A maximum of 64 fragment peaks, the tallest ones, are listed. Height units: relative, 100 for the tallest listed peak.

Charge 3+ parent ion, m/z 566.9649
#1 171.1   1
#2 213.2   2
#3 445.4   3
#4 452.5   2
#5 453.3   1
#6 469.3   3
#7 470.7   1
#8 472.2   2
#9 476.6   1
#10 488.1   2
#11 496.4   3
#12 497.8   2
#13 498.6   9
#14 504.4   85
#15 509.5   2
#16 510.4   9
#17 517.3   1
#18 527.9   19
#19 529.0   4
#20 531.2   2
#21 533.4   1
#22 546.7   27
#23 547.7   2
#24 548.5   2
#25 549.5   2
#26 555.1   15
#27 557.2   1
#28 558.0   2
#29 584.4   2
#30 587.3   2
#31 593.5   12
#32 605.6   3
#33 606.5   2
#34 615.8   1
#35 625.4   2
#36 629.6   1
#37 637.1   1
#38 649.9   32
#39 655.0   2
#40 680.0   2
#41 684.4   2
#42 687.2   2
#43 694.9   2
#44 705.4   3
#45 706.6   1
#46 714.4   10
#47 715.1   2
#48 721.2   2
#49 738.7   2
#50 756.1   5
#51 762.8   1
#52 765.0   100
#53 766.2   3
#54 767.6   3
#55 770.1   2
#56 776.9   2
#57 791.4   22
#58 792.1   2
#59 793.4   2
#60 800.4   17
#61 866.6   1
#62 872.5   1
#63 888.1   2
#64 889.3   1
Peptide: VATELELQQAFHQGK (high)
Mods: none
Molecular formula: C75H119N21O24
Calculated mass: 1697.8737 Da
Error: -0.5 ppm
Intensity explained: 67%
Protein: NAD(P)H dehydrogenase (quinone) (Os08g0139200, B9FZ00)
Neutral mass: 1697.873 Da
Matched peaks: 469.3: y(4)+, 497.8: b(9)-H2O++, 504.4: y(13)-H2O+++, 510.4: y(13)+++, 593.5: y(10)++, 625.4: b(6)-H2O+, 649.9: y(11)++, 684.4: b(12)++, 687.2: y(6)+, 705.4: y(12)-H2O++, 714.4: y(12)++, 756.1: y(13)-H2O++, 765.0: y(13)++, 791.4: y(14)-H2O++, 800.4: y(14)++

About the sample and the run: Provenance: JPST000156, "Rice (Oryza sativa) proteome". The material is from Oryza sativa. Tryptic digests of cultured rice cell proteins, optionally fractionated by SCX or IEF; nanoLC-MS/MS on an LTQ Orbitrap hybrid ion trap-orbitrap. Sample conditions: material: undifferentiated cultured cells; extract: tryptic digest. Digestion: trypsin. Data acquired on LTQ Orbitrap. The fragment scans are low resolution (about ±0.5 m/z).